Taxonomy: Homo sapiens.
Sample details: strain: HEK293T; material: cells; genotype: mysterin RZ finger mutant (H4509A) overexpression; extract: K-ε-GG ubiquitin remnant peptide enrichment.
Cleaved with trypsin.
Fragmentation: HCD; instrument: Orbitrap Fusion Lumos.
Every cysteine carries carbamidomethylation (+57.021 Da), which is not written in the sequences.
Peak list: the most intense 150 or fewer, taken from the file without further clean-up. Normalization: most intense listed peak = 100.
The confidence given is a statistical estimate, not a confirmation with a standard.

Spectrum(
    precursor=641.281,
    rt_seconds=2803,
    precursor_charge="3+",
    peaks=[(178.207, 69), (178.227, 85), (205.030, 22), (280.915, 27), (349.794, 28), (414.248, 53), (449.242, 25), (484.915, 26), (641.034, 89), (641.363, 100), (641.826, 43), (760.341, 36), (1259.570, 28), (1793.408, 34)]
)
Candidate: GVCSCVEAGK[GG]ACDPAAR
Conf.: low
Measured neutral mass: 1920.821 Da
Fragment annotation:
  414.25 y4
  760.34 y7
  1259.57 y11